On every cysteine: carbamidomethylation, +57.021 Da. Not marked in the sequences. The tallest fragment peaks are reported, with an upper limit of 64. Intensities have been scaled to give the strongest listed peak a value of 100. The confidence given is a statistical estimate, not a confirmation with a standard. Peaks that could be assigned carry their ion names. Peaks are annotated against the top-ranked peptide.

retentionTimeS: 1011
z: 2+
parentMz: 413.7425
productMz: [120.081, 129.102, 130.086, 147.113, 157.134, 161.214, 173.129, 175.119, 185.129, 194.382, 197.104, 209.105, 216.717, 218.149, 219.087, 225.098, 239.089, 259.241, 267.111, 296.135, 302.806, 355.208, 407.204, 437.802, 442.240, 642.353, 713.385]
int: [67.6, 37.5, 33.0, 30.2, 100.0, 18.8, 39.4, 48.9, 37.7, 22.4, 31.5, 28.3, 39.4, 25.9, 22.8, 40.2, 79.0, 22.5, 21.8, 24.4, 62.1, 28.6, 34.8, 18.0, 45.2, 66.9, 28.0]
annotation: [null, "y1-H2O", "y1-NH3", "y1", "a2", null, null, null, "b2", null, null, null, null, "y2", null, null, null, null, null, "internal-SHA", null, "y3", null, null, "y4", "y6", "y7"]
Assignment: LASISHAK [high]
Molecular formula: C36H63N11O11; Monoisotopic mass: 825.4709 Da; Precursor error: -0.5 ppm; Matched intensity: 43%; Backbone bonds with an ion: 6 of 7; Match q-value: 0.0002; Protein: 3-phosphoshikimate 1-carboxyvinyltransferase (aroA, B4ET25); Residues the ladder does not order: S3-I4

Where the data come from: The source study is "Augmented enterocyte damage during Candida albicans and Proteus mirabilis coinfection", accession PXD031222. The study's record names Candida albicans and Proteus mirabilis HI4320. Recorded for this sample: strain: HI4320; medium: KBM cell culture medium; treatment: none (unconditioned medium); time: 5 h. For digestion, trypsin was used. Source instrument: Q Exactive HF.